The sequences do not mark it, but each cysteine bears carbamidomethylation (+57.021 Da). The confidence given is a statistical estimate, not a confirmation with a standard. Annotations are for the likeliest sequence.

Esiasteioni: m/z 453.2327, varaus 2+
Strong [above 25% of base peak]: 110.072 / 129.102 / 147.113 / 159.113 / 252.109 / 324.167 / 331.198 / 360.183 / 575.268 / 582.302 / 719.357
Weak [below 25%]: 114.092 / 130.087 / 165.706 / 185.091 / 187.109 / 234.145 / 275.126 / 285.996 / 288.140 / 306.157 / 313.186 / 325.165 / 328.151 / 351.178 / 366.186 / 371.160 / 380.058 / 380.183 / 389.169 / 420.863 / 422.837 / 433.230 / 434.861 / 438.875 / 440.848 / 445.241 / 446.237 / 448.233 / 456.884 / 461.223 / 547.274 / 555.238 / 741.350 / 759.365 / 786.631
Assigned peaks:
110.07 → Imm-H
129.10 → y1-H2O
130.09 → y1-NH3
147.11 → y1
159.11 → a2
185.09 → internal PS
187.11 → b2
234.15 → y2
252.11 → internal HN
275.13 → internal HH
288.14 → b5++
306.16 → b3-H2O
313.19 → y3-H2O
324.17 → b3
328.15 → b6-NH3++
331.20 → y3
351.18 → y6-H2O++
360.18 → y6++
380.18 → b7++
389.17 → internal HHN
433.23 → a4
445.24 → y4
461.22 → b4
547.27 → a5
575.27 → b5
582.30 → y5
719.36 → y6
741.35 → b7-H2O
ID: SVHHNPSK
Confidence: 99%
Also possible: nothing close
Matched intensity: 85%
Source protein: WASH complex subunit 4 (WASHC4, Q2M389)
Protein's organism: Homo sapiens
Residues whose order the peaks leave open: S1-V2

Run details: Organism: Homo sapiens. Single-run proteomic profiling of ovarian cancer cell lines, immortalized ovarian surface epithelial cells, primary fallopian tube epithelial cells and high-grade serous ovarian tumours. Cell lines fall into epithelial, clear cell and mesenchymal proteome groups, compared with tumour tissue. Conditions of this sample: material: cell line; strain: IOSE7576. The sample was digested using trypsin. Precursors were fragmented using HCD.